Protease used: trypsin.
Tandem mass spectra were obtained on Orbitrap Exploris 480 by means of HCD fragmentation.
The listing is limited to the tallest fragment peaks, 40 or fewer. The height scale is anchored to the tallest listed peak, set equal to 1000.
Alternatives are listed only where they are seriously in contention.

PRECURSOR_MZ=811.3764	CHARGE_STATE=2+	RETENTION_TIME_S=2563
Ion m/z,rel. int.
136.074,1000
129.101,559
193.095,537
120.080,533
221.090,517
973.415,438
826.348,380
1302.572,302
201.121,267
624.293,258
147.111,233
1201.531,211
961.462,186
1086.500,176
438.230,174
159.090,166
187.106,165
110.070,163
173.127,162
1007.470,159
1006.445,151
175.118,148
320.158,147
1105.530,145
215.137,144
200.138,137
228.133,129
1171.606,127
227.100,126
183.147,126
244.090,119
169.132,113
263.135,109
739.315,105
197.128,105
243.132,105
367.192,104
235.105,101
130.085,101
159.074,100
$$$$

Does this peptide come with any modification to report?
No, none to report.

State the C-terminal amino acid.
Lysine (K).

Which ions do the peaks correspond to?
  120.080 immonium F
  129.101 y1-H2O
  130.085 y1-NH3
  136.074 immonium Y
  147.111 y1
  173.127 int. VT-CO
  193.095 a2
  201.121 int. VT
  221.090 b2
  235.105 int. FS
  263.135 int. YV
  320.158 b3
  367.192 y3
  438.230 y4
  624.293 y6
  739.315 y7
  826.348 y8
  973.415 y9
  1086.500 y10
  1201.531 y11
  1302.572 y12

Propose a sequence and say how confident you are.
GYVTDLFSDGEAGYK
Certainty: confident

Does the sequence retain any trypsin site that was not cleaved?
Count: 0.

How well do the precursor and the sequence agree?
Theoretical m/z = 811.3727, thus error = +4.6 ppm.

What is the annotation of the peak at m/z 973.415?
Assignment for m/z 973.415: y9, i.e. the last 9 residues (FSDGEAGYK), charge 1+.

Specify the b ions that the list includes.
b2 and b3.